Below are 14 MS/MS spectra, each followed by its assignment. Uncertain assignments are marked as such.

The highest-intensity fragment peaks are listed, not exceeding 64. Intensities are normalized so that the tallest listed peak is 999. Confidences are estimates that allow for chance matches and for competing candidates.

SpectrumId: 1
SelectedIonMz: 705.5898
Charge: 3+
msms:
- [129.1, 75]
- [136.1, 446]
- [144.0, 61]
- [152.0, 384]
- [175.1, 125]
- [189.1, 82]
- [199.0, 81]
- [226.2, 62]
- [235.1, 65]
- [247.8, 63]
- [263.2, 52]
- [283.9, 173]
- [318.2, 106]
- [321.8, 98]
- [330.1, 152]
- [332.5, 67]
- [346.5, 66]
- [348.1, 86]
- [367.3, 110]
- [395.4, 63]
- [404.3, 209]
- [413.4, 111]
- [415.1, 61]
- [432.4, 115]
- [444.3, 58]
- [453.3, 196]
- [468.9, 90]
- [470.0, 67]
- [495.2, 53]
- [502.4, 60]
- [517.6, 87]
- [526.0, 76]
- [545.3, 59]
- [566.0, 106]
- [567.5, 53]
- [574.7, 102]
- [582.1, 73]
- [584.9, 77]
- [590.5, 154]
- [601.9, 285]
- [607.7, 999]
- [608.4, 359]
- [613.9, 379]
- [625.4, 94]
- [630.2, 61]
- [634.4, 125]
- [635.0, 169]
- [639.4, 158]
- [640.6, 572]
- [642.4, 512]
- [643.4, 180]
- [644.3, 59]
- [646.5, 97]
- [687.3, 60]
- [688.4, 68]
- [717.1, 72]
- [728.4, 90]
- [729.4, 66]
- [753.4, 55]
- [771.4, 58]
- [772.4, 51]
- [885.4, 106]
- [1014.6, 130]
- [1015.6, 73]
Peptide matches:
#1 S[Phospho]RS[Phospho]RDS[Phospho]GDENEPIQER (0.99)
Modified residues: phosphorylation on S1, phosphorylation on S3 and phosphorylation on S6 | Share of listed intensity explained: 21% | Order not fixed by the main ion series: S1-D8, Q14-E15
Peak identities: [(175.1, "y1+"), (432.4, "y3+"), (545.3, "y4+"), (642.4, "y5+"), (321.8, "y5++"), (771.4, "y6+"), (885.4, "y7+"), (1014.6, "y8+"), (625.4, "y5-NH3+"), (753.4, "y6-H2O+"), (226.2, "b2-H3PO4+"), (630.2, "b4-NH3+"), (502.4, "b8-H3PO4++"), (688.4, "b11-H3PO4++"), (728.4, "b11-H2O++"), (643.4, "y5+ 13C"), (1015.6, "y8+ 13C")]

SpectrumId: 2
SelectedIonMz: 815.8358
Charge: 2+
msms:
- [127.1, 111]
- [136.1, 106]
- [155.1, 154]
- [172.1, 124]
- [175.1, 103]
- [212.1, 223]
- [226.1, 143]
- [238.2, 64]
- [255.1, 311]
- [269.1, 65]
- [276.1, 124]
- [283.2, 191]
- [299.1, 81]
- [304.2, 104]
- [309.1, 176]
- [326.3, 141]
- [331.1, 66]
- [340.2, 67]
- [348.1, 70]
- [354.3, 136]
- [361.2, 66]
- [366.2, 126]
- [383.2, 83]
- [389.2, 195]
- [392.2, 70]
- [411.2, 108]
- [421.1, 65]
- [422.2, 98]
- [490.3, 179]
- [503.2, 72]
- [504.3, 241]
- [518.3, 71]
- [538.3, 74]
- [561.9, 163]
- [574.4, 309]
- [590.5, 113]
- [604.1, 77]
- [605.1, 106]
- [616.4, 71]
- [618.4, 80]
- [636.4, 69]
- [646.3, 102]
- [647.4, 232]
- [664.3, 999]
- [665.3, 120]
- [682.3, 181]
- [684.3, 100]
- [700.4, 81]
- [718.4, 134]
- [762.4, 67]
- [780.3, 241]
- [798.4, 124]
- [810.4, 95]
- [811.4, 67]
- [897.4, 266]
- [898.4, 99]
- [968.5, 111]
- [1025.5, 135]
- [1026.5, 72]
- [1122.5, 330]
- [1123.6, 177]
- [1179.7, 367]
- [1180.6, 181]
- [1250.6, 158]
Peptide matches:
#1 GPGAAGPGASGS[Phospho]GHGEER (0.65)
#2 GPGAAGPGAS[Phospho]GSGHGEER (0.30)
These differ only in where the modification sits.
Peak identities (top candidate): [(175.1, "y1+"), (304.2, "y2+"), (684.3, "y6+"), (155.1, "b2+"), (212.1, "b3+"), (283.2, "b4+"), (354.3, "b5+"), (411.2, "b6+"), (636.4, "b9+"), (780.3, "b11+"), (664.3, "b16++"), (810.4, "y8-H3PO4+"), (897.4, "y9-H3PO4+"), (968.5, "y10-H3PO4+"), (1025.5, "y11-H3PO4+"), (1122.5, "y12-H3PO4+"), (561.9, "y12-H3PO4++"), (1179.7, "y13-H3PO4+"), (590.5, "y13-H3PO4++"), (1250.6, "y14-H3PO4+"), (618.4, "b9-H2O+"), (762.4, "b11-H2O+"), (127.1, "a2+"), (255.1, "a4+"), (326.3, "a5+"), (383.2, "a6+"), (490.3, "y4+ or b7-H2O+"), (898.4, "y9-H3PO4+ 13C"), (1026.5, "y11-H3PO4+ 13C"), (1180.6, "y13-H3PO4+ 13C")]

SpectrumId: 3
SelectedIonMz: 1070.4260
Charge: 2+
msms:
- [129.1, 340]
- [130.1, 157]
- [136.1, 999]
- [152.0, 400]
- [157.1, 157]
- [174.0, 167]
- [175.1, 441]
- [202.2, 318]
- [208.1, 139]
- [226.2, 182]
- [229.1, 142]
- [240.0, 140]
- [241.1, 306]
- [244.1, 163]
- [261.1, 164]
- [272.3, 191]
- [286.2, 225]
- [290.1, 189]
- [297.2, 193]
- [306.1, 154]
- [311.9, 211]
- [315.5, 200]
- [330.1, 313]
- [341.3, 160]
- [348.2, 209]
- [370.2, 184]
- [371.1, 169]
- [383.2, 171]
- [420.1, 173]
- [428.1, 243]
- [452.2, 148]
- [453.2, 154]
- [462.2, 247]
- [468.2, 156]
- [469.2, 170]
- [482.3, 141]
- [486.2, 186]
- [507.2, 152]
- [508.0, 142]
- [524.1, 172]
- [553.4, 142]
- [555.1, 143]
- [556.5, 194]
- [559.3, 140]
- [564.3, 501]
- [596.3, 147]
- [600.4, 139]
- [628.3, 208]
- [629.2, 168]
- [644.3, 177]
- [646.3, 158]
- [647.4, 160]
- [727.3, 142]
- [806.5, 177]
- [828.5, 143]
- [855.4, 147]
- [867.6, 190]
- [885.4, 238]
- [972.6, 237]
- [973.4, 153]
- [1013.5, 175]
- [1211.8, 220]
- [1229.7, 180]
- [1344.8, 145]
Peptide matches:
#1 NSIGDIDS[Phospho]EKGSLSS[Phospho]AEDR (0.40)
#2 NSIGDIDSEKGS[Phospho]LSS[Phospho]AEDR (0.25)
#3 NSIGDIDS[Phospho]EKGSLS[Phospho]SAEDR (0.10)
#4 NSIGDIDSEKGS[Phospho]LS[Phospho]SAEDR (0.10)
These differ only in where the modification sits.
Peak identities (top candidate): [(175.1, "y1+"), (290.1, "y2+"), (1013.5, "y18++"), (202.2, "b2+"), (600.4, "b6+"), (157.1, "y1-H2O+"), (272.3, "y2-H2O+"), (559.3, "y5-H3PO4+"), (646.3, "y6-H3PO4+"), (727.3, "y6-NH3+"), (297.2, "b3-H2O+"), (469.2, "b5-H2O+"), (174.0, "a2+")]

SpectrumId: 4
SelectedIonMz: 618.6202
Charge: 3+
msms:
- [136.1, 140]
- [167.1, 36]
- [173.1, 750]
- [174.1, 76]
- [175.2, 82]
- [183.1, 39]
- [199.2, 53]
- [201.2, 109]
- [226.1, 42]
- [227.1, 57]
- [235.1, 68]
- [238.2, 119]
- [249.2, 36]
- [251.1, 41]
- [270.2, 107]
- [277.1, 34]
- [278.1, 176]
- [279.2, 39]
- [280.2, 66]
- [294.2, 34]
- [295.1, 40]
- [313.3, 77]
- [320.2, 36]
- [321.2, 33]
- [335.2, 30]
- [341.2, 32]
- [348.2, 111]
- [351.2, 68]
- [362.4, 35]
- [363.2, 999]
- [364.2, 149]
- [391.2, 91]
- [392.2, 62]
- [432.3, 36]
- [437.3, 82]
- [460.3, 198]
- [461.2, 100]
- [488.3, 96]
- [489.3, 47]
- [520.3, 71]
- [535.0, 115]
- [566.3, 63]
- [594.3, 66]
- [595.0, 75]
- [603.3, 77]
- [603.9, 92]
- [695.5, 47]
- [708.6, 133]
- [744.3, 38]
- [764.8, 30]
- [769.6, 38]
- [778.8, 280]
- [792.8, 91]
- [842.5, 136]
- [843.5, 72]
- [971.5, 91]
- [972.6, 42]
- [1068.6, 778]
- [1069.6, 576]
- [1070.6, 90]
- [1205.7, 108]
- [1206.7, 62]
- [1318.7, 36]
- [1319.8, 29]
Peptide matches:
#1 SLS[Phospho]APLHPEFEEVYR (0.95)
Modified residues: phosphorylation on S3 | Share of listed intensity explained: 51% | Order not fixed by the main ion series: S1-L2, S3-A4, V13-Y14
Peak identities: [(175.2, "y1+"), (437.3, "y3+"), (566.3, "y4+"), (695.5, "y5+"), (348.2, "y5++"), (842.5, "y6+"), (971.5, "y7+"), (1068.6, "y8+"), (535.0, "y8++"), (1205.7, "y9+"), (603.3, "y9++"), (1318.7, "y10+"), (708.6, "y11++"), (201.2, "b2+"), (320.2, "y2-H2O+"), (594.3, "y9-H2O++"), (183.1, "b2-H2O+"), (270.2, "b3-H3PO4+"), (341.2, "b4-H3PO4+"), (173.1, "a2+"), (136.1, "immonium Y"), (843.5, "y6+ 13C"), (972.6, "y7+ 13C"), (1069.6, "y8+ 13C"), (1206.7, "y9+ 13C")]

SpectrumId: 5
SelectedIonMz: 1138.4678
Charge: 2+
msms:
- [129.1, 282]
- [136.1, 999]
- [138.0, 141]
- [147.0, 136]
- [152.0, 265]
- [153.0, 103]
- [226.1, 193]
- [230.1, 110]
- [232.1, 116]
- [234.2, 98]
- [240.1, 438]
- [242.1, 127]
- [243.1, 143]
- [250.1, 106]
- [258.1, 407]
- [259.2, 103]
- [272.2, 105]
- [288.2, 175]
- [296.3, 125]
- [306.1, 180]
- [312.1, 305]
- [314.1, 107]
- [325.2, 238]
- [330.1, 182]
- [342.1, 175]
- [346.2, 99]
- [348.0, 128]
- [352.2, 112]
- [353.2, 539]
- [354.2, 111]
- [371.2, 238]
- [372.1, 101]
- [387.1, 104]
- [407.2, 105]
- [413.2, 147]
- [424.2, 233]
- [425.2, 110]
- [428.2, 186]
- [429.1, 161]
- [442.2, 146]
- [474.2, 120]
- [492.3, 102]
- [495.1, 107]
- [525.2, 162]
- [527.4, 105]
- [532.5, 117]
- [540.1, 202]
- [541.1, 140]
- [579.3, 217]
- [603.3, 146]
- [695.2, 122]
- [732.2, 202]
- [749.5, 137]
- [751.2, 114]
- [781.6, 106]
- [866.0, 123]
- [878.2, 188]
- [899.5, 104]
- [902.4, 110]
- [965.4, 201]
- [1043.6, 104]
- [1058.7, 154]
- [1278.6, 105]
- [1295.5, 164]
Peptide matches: no confident match

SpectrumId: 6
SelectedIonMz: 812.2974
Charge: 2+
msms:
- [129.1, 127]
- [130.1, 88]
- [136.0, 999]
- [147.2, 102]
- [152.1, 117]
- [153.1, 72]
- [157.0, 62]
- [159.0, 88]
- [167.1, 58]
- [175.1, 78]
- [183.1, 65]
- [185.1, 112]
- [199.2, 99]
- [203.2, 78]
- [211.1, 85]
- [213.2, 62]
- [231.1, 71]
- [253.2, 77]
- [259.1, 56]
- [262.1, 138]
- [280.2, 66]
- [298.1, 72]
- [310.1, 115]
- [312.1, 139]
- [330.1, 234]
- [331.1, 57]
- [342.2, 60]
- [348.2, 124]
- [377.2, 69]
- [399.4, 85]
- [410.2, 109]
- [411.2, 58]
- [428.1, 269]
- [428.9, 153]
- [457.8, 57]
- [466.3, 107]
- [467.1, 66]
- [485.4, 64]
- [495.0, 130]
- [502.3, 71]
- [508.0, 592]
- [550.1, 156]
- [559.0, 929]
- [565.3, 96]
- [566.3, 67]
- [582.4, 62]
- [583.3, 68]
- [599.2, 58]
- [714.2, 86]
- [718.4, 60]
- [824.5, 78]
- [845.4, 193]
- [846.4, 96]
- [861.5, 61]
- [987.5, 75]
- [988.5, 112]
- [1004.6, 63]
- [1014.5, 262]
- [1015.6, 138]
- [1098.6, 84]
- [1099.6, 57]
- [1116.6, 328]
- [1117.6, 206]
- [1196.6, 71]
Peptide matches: unassigned

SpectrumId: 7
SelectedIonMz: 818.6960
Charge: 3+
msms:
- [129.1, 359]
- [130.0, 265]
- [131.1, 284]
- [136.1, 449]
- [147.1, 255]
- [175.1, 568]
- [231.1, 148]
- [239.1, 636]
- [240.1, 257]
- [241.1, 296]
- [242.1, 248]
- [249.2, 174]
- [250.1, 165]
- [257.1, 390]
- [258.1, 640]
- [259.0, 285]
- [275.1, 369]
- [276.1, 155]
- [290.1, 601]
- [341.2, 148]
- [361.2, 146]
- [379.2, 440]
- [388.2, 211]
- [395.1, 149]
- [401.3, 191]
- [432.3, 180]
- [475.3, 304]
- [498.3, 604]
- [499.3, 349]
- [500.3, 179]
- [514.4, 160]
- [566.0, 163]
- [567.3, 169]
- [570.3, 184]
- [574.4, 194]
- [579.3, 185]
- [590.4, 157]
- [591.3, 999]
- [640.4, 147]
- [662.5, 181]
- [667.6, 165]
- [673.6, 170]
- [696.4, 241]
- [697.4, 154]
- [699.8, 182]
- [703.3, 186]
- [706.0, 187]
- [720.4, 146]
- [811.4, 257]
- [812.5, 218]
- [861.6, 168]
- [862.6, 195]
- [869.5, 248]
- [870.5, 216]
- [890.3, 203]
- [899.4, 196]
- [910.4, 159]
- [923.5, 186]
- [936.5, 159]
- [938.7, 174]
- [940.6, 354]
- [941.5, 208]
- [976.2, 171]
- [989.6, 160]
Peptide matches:
#1 LQHTGPADDGATRS[Phospho]PS[Phospho]IDSIQK (0.45)
#2 LQHT[Phospho]GPADDGATRS[Phospho]PSIDSIQK (0.20)
#3 LQHT[Phospho]GPADDGATRSPS[Phospho]IDSIQK (0.15)
#4 LQHTGPADDGAT[Phospho]RS[Phospho]PSIDSIQK (0.10)
These differ only in where the modification sits.
Peak identities (top candidate): [(147.1, "y1+"), (275.1, "y2+"), (388.2, "y3+"), (475.3, "y4+"), (590.4, "y5+"), (703.3, "y6+"), (696.4, "y11++"), (379.2, "b3+"), (129.1, "y1-H2O+"), (257.1, "y2-H2O+"), (258.1, "y2-NH3+"), (869.5, "y8-H3PO4+"), (989.6, "y19-H3PO4++"), (361.2, "b3-H2O+")]

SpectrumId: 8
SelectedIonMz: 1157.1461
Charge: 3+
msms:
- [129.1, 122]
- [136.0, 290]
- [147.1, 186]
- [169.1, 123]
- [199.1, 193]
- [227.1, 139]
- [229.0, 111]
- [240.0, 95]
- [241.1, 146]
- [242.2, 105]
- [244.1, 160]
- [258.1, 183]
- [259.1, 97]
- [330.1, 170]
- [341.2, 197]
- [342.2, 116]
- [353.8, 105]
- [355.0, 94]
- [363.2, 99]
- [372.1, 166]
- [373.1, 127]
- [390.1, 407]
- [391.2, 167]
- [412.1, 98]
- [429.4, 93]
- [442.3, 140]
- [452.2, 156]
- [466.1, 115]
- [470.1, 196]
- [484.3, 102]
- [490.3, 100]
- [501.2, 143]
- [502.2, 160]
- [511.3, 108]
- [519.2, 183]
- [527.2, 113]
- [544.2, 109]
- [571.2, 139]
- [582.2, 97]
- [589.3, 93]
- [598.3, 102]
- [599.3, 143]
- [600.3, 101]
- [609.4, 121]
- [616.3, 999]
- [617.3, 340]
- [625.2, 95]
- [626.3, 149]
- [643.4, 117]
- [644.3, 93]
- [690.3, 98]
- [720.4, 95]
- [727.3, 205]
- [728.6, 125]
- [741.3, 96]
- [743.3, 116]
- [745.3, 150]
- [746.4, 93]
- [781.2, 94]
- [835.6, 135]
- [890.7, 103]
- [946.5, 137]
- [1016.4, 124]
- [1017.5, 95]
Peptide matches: unidentified

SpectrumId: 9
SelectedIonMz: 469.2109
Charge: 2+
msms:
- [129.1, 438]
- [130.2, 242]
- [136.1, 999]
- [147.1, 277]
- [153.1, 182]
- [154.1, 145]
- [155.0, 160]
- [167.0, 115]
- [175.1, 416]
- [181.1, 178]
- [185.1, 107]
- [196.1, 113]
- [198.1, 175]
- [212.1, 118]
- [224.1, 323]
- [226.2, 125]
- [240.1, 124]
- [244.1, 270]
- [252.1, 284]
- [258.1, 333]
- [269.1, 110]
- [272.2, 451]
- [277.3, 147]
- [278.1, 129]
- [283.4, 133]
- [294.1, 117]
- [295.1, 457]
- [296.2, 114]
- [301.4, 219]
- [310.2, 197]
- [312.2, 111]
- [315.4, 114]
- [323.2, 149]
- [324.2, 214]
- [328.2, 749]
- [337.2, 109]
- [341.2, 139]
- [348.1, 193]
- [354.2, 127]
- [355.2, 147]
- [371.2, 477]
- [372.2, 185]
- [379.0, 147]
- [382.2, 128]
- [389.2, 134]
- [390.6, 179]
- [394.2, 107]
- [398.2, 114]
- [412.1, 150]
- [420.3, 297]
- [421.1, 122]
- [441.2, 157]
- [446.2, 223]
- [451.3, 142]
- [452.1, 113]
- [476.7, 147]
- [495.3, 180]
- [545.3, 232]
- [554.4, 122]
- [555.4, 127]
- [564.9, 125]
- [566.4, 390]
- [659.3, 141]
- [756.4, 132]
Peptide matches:
#1 T[Phospho]PNVGNQK (0.99)
Modified residues: phosphorylation on T1 | Share of listed intensity explained: 24% | Order not fixed by the main ion series: N6-Q7
Peak identities: [(147.1, "y1+"), (389.2, "y3+"), (446.2, "y4+"), (545.3, "y5+"), (659.3, "y6+"), (756.4, "y7+"), (129.1, "y1-H2O+"), (371.2, "y3-H2O+"), (181.1, "b2-H3PO4+"), (295.1, "b3-H3PO4+"), (394.2, "b4-H3PO4+"), (451.3, "b5-H3PO4+"), (420.3, "precursor-H3PO4++")]

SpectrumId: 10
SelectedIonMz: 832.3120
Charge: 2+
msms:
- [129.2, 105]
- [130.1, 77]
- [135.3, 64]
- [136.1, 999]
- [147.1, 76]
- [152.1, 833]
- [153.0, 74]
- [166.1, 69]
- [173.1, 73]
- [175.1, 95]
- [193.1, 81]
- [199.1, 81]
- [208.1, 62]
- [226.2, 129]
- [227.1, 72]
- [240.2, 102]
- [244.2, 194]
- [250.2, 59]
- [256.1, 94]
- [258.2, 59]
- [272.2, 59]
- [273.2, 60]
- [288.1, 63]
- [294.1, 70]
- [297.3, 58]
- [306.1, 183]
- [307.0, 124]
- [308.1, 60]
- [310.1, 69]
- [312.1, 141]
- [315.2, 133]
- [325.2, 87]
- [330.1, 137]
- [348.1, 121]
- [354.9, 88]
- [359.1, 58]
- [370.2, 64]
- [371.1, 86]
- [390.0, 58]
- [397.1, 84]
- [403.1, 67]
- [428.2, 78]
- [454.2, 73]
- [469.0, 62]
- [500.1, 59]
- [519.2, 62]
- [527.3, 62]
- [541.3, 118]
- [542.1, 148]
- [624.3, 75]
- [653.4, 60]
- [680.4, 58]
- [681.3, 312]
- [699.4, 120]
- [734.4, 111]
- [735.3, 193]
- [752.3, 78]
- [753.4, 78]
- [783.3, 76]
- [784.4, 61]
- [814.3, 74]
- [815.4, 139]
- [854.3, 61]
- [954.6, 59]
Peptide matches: no peptide assigned

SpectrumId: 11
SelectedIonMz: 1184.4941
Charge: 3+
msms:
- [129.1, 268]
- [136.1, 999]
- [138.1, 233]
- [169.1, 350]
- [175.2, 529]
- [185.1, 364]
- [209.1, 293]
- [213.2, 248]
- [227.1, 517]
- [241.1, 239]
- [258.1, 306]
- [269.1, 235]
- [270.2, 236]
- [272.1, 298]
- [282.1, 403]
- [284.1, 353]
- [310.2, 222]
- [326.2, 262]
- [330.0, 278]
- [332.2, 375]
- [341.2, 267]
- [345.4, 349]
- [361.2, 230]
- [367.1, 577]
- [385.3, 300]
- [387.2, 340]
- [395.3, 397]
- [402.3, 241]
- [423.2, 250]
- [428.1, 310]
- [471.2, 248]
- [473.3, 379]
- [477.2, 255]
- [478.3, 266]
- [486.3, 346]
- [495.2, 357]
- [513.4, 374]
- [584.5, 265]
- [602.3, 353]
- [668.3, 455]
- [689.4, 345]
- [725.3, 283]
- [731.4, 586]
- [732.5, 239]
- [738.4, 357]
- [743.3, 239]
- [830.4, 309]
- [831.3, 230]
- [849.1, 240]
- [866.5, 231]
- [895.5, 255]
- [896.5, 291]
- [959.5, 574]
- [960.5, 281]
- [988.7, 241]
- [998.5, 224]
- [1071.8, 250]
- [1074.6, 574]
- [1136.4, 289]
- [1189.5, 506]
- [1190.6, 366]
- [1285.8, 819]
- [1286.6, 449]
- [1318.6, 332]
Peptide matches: no reliable match

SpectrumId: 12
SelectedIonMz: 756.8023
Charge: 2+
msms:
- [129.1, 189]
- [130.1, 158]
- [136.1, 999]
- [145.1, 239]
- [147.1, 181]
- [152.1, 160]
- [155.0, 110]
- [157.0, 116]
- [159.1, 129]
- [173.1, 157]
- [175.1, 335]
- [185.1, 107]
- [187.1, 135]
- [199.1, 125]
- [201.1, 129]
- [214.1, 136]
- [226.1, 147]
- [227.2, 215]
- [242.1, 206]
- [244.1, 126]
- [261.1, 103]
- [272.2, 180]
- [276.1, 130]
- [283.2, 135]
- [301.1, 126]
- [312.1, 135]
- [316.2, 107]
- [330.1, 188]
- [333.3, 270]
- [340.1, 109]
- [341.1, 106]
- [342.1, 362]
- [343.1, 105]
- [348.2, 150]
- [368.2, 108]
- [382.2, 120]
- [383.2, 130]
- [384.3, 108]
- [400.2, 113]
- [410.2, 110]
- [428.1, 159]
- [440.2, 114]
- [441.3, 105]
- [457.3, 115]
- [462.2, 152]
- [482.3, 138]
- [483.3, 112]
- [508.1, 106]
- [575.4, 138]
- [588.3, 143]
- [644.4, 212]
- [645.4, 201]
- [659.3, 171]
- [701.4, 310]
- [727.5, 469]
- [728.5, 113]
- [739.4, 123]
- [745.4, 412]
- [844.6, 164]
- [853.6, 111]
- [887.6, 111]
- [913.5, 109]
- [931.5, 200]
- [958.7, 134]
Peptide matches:
#1 TAS[Phospho]GSSVTS[Phospho]LEGTR (0.70)
#2 TASGS[Phospho]SVTS[Phospho]LEGTR (0.10)
#3 T[Phospho]ASGSSVTS[Phospho]LEGTR (0.05)
#4 TASGSS[Phospho]VTS[Phospho]LEGTR (0.05)
These differ only in where the modification sits.
Peak identities (top candidate): [(175.1, "y1+"), (276.1, "y2+"), (333.3, "y3+"), (462.2, "y4+"), (575.4, "y5+"), (173.1, "b2+"), (340.1, "b3+"), (316.2, "y3-NH3+"), (644.4, "y6-H3PO4+"), (745.4, "y7-H3PO4+"), (844.6, "y8-H3PO4+"), (931.5, "y9-H3PO4+"), (155.0, "b2-H2O+"), (242.1, "b3-H3PO4+"), (145.1, "a2+"), (312.1, "a3+")]

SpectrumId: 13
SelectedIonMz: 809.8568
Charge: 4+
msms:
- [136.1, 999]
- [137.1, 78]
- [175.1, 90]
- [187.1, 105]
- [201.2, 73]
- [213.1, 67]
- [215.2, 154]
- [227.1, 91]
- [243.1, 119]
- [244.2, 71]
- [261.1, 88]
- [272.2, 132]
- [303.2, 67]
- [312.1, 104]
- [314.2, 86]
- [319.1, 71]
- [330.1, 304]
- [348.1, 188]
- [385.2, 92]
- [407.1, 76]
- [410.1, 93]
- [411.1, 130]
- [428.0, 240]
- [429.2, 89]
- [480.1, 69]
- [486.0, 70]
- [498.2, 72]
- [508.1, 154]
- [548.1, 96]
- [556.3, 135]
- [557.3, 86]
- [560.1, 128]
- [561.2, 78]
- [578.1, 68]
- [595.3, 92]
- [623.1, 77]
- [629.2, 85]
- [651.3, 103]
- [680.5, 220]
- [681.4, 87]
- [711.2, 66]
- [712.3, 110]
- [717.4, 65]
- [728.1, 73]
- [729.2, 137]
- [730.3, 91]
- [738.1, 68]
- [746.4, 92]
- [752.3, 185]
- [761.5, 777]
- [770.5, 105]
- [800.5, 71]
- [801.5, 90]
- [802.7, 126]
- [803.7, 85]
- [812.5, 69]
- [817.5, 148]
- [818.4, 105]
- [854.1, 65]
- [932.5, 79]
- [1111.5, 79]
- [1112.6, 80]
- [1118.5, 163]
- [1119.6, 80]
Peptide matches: unknown

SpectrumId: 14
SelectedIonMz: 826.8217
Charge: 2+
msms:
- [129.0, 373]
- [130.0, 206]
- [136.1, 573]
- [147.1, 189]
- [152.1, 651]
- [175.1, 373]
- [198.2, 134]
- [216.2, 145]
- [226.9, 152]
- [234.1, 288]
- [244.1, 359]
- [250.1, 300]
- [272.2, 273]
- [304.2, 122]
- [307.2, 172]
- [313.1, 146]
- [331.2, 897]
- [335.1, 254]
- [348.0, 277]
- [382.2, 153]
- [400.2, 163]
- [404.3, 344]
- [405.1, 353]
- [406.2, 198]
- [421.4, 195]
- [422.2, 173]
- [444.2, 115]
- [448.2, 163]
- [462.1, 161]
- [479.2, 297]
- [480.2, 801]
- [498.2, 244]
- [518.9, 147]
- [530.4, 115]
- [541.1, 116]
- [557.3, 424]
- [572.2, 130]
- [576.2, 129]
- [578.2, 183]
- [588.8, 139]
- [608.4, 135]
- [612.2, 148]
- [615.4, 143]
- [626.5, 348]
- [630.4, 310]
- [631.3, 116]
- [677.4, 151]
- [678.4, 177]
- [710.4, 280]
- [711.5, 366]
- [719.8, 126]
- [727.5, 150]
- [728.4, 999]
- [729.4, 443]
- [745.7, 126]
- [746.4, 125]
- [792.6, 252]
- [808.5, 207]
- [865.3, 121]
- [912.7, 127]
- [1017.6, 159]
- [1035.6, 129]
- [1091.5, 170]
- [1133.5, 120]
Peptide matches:
#1 QS[Phospho]HSPQPSS[Phospho]PEPSK (0.60)
#2 QSHS[Phospho]PQPSS[Phospho]PEPSK (0.20)
#3 QS[Phospho]HSPQPS[Phospho]SPEPSK (0.10)
These differ only in where the modification sits.
Peak identities (top candidate): [(147.1, "y1+"), (234.1, "y2+"), (331.2, "y3+"), (557.3, "y5+"), (1133.5, "y10+"), (129.0, "y1-H2O+"), (626.5, "y6-H3PO4+"), (1035.6, "y10-H3PO4+"), (630.4, "y12-H3PO4++"), (198.2, "b2-H3PO4+"), (335.1, "b3-H3PO4+"), (405.1, "a3+")]

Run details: Taxon: Mus musculus. The peptides were measured on Orbitrap Fusion Lumos. Low-resolution MS/MS; allow 0.5 m/z on fragment masses.